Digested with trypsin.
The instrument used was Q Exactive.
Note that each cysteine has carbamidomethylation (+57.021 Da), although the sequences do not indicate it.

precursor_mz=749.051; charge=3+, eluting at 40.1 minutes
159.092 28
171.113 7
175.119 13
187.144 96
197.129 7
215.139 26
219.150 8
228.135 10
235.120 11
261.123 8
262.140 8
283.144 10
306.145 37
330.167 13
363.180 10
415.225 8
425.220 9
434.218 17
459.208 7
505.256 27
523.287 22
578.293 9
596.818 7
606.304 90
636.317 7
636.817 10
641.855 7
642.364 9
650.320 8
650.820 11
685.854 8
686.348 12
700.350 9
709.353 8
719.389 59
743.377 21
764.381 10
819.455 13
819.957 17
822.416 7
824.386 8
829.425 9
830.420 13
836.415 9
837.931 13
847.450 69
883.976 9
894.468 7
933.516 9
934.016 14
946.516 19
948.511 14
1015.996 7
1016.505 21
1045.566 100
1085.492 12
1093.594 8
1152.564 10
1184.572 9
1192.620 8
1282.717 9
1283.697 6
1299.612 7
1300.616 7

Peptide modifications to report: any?
Nope.

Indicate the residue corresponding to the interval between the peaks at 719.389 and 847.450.
The distance between the peaks is 128.061, which fits the residue mass of glutamine (Q), 128.059.

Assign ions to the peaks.
175.12 = y1, 363.18 = y3, 434.22 = y4, 505.26 = y5, 606.30 = y6, 719.39 = y7, 847.45 = y8, 946.52 = y9, 1093.59 = y10, 1016.00 = y18^2, 215.14 = b2, 330.17 = b3, 459.21 = b4, 709.35 = b6, 824.39 = b7, 1152.56 = b10, 1299.61 = b11, 650.32 = b11^2, 829.43 = y8-H2O, 830.42 = y8-NH3, 415.23 = y8-H2O^2, 197.13 = b2-H2O, 187.14 = a2, 743.38 = precursor-NH3^3, 228.14 = VQ internal, 650.82 = b11^2+i, 1300.62 = b11+i

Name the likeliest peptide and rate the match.
TIDELHDKAEFVQITAAGMR - 0.99